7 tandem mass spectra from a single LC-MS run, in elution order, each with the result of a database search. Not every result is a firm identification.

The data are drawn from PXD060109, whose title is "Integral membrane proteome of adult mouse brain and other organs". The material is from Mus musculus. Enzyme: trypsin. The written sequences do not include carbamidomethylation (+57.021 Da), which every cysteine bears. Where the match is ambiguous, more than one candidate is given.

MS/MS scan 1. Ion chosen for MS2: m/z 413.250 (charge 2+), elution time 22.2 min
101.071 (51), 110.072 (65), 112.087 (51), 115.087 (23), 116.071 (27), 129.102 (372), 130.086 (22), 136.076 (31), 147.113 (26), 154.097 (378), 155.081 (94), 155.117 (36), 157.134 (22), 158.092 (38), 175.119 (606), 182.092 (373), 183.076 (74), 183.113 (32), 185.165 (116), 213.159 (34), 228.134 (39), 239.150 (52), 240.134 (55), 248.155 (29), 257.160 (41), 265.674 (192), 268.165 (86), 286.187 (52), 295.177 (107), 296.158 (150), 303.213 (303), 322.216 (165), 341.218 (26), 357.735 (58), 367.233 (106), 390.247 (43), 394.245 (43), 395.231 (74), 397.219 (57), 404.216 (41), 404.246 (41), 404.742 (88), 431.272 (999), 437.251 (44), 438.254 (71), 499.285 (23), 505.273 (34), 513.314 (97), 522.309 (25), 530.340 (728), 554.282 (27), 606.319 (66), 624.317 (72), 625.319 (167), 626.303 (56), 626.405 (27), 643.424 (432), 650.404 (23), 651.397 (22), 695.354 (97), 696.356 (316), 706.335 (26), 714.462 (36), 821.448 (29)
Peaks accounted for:
112.087 imm(R-NH3)
129.102 y1-H2O
130.086 y1-NH3
147.113 y1
257.160 y4-NH3(2+)
265.674 y4(2+)
268.165 a3
286.187 y2-NH3
296.158 b3
303.213 y2
404.246 parent-H2O(2+)
505.273 b5-H2O
513.314 y4-NH3
530.340 y4
Candidate sequences:
1. TPPK(fo)ARK [0.65]
2. (fo)-TPPKARK [0.10]
Positional isomers that this scan does not fully resolve.

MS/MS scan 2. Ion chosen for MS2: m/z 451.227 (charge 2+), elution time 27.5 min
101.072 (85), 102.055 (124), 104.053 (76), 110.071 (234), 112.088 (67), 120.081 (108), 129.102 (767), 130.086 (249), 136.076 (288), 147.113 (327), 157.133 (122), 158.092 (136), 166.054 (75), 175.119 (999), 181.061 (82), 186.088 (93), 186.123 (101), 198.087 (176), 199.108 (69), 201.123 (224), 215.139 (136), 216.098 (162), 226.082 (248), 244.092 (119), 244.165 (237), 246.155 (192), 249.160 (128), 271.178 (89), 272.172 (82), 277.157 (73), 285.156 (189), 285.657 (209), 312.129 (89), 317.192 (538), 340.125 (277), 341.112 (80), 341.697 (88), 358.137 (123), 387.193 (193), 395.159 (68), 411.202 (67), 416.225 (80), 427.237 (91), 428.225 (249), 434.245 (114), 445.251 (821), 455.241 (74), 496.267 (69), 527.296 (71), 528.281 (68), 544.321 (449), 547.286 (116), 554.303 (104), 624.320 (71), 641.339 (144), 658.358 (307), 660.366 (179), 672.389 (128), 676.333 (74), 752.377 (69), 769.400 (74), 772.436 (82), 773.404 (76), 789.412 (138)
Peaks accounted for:
101.072 imm(Q)
112.088 imm(R-NH3)
158.092 y1-NH3
175.119 y1
216.098 a2
226.082 b2-H2O
244.092 b2
246.155 y2
317.192 y3
340.125 b3-H2O
341.112 b3-NH3
358.137 b3
427.237 y4-H2O
428.225 y4-NH3
445.251 y4
527.296 y5-NH3
544.321 y5
641.339 y6-NH3
658.358 y6
Candidate sequences:
1. (fo)-NTNVQAAR [0.90]
Matched intensity: 45%; Protein's organism: Mus musculus; Order not shown by the fragments: N1-T2

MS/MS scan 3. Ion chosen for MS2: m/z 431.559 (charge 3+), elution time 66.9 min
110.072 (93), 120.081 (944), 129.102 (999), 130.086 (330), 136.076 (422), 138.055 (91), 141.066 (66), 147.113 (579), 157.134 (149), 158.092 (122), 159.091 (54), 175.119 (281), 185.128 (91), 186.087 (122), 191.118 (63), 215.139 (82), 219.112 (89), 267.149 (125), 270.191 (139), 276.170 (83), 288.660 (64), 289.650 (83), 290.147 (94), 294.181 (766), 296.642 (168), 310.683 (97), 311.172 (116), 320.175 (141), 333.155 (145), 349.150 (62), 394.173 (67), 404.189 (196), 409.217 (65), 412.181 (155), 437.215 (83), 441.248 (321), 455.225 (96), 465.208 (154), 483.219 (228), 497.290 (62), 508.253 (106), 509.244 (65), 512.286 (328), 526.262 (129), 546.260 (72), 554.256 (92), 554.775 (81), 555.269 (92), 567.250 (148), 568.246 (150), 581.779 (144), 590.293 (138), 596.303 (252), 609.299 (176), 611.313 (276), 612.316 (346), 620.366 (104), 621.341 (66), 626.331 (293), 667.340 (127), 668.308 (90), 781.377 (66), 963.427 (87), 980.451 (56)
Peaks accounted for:
120.081 imm(F)
129.102 y1-H2O
130.086 y1-NH3
147.113 y1
157.134 a2
158.092 internal-AN-CO
185.128 b2
186.087 internal-AN
191.118 internal-AF-CO
219.112 internal-AF
276.170 y2-H2O
289.650 b6-H2O(2+)
294.181 y2
333.155 internal-NAF
412.181 internal-KD(-h2o)EG
441.248 y3
512.286 y4
546.260 y10-NH3(2+)
554.775 y10(2+)
581.779 y11-NH3(2+)
590.293 y11(2+)
596.303 b6
609.299 y5-NH3
626.331 y5
667.340 b7
781.377 b8
963.427 y9-NH3
980.451 y9
Candidate sequences:
1. IAKD(-h2o)EGANAFFK [0.70]
2. IAKDE(-h2o)GANAFFK [0.20]
Positional isomers that this scan does not fully resolve.
Protein's organism: Mus musculus

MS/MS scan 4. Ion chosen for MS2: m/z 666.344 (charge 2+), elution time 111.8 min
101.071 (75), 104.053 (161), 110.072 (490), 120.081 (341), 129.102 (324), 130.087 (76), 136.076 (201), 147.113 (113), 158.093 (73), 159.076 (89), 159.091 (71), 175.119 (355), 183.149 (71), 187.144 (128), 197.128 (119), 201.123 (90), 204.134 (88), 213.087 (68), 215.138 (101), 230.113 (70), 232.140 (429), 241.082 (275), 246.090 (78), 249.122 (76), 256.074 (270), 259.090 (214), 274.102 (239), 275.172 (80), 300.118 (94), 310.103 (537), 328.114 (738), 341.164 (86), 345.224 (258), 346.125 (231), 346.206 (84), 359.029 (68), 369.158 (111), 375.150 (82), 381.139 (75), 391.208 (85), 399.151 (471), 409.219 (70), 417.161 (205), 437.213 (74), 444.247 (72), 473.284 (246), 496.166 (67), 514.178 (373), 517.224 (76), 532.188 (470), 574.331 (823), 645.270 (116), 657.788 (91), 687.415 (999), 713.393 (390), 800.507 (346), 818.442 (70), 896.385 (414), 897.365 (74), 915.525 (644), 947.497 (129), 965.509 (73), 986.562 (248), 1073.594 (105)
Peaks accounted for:
101.071 imm(Q)
158.093 y1-NH3
159.076 internal-SA
175.119 y1
187.144 internal-LT-CO
197.128 internal-LT-H2O
215.138 internal-LT
230.113 internal-TQ
232.140 y2
241.082 b2-H2O
259.090 b2
274.102 internal-SAD
328.114 b3-H2O
345.224 y3
346.125 b3
375.150 internal-TSAD
399.151 b4-H2O
417.161 b4
473.284 y4
514.178 b5-H2O
532.188 b5
574.331 y5
645.270 b6
687.415 y6
915.525 y8
986.562 y9
1073.594 y10
Candidate sequences:
1. (fo)-ETSADILTQIGR [0.85]
Matched intensity: 59%; Protein's organism: Mus musculus; Order not shown by the fragments: E1-T2

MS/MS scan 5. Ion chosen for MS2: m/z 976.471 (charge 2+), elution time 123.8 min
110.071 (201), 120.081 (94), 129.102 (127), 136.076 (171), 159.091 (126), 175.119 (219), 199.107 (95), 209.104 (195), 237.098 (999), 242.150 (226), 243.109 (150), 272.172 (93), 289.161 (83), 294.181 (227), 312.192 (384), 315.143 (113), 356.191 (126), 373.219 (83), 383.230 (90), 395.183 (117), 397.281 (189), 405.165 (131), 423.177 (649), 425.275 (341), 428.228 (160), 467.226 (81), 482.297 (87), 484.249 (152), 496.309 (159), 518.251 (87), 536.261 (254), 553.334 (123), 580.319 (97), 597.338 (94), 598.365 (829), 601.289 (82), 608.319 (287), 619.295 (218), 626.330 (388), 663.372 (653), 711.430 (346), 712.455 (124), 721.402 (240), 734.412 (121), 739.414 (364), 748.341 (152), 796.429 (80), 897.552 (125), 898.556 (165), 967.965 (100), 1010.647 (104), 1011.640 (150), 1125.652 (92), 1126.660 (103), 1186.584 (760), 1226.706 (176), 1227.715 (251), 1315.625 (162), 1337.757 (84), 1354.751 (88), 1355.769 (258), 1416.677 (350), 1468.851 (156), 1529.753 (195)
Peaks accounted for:
110.071 imm(H)
120.081 imm(F)
159.091 imm(W)
175.119 y1
209.104 a2
237.098 b2
395.183 a3
405.165 b3-H2O
423.177 b3
518.251 b4-H2O
536.261 b4
619.295 b5-H2O
748.341 b6-H2O
1186.584 y10
1315.625 y11
1416.677 y12
1529.753 y13
Candidate sequences:
1. (fo)-AHWLTEPNPNAEELFR [0.25]

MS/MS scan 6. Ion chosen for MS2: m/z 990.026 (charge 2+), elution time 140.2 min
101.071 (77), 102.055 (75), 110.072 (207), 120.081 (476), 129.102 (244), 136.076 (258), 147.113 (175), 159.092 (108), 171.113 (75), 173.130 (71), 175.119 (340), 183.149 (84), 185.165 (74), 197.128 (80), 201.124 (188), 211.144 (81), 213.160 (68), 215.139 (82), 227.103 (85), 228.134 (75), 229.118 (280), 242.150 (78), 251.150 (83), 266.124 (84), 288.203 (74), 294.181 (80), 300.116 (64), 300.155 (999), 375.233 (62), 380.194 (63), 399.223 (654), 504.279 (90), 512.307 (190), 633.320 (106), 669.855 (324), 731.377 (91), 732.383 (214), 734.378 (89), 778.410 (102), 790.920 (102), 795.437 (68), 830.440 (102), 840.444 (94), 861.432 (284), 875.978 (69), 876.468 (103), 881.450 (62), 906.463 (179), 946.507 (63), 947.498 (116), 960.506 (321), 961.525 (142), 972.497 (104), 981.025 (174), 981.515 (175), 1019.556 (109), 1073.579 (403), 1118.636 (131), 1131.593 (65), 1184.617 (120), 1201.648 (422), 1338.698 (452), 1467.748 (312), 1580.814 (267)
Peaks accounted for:
101.071 imm(Q)
102.055 a1
110.072 imm(H)
171.113 internal-VA
175.119 y1
185.165 internal-VL-CO
201.124 a2
213.160 internal-VL
229.118 b2
242.150 internal-QL
266.124 internal-HQ
300.155 b3
375.233 y3
380.194 internal-LEH
399.223 b4
504.279 y4
512.307 b5
633.320 y5
669.855 y11(2+)
732.383 y6
734.378 y12(2+)
778.410 b7
790.920 y13(2+)
840.444 y14(2+)
861.432 y7
875.978 y15(2+)
906.463 b8
960.506 y8
981.025 parent-H2O(2+)
981.515 parent-NH3(2+)
1019.556 b9
1073.579 y9
1118.636 b10
1184.617 y10-NH3
1201.648 y10
1338.698 y11
1467.748 y12
1580.814 y13
Candidate sequences:
1. (fo)-TVAVLEHQLVEVEETVR [0.75]
2. T(fo)VAVLEHQLVEVEETVR [0.10]
Positional isomers that this scan does not fully resolve.
Protein's organism: Mus musculus

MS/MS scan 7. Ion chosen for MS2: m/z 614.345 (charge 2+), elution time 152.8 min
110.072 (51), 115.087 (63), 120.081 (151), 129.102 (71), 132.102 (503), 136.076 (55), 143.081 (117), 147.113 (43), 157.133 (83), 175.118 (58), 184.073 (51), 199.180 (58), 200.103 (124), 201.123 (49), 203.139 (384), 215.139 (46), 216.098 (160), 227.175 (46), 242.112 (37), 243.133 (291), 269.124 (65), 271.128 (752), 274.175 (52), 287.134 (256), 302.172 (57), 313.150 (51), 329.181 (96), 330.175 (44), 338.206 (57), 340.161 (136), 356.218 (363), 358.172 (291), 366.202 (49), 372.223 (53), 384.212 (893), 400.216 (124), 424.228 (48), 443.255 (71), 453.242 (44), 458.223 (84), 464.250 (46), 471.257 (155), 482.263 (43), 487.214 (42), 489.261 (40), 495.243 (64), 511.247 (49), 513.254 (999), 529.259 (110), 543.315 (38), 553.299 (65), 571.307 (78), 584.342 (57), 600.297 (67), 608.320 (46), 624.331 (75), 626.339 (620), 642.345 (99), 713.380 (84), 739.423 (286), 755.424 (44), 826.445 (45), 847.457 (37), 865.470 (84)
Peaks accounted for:
115.087 internal-AA-CO
132.102 y1
143.081 internal-AA
199.180 internal-LI-CO
200.103 internal-GAA
201.123 internal-IS
203.139 y2
216.098 internal-SGA
227.175 internal-LI
243.133 a2
271.128 b2
274.175 y3
287.134 internal-SGAA
329.181 internal-ISGA
356.218 a3
366.202 b3-H2O
384.212 b3
471.257 y6-H2O
489.261 y6
495.243 b4-H2O
513.254 b4
584.342 y7-H2O
626.339 b5
739.423 b6
865.470 b8-H2O
Candidate sequences:
1. (fo)-ELIEIISGAAAL [0.90]
Matched intensity: 71%; Order not shown by the fragments: E1-L2, S7-A9